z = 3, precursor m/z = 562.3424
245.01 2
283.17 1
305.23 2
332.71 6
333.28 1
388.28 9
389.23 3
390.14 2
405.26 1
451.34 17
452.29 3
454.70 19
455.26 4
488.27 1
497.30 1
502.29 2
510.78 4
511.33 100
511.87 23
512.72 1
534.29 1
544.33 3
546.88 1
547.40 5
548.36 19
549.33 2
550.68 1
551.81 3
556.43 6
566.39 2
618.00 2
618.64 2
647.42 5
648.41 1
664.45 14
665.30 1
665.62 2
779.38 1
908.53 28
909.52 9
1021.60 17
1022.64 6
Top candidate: [+304.2071]-FVLDELVNK[+304.2071] [99%]
Monoisotopic mass: 1684.0057 Da
Precursor mass error: -0.2 ppm
Share of listed intensity explained: 71%
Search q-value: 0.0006
Species: Streptomyces formicae
Neutral mass: 1684.005 Da
Peptide ends: one end was not made by the enzyme
Order taken from the database: F1-E5, L6-N8
Matched peaks: y(1) (451.34); b(5)++ (454.70); y(6)++ or b(6)++ (511.33); y(2)-H2O (547.40); y(2)-NH3 (548.36); y(2)-NH3 isotope (549.33); b(7)-H2O++ (551.81); precursor-H2O+++ (556.43); y(3) or b(3) (664.45); b(5) (908.53); b(5) isotope (909.52); y(6) or b(6) (1021.60)

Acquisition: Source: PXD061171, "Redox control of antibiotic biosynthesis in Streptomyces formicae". Derived from Streptomyces formicae. Sample details: material: whole-cell biomass; medium: SFM agar; time: 5 days growth. Protease used: trypsin. The instrument in this experiment was Orbitrap Eclipse; ions were fragmented by CID. The fragment scans are low resolution (about ±0.5 m/z).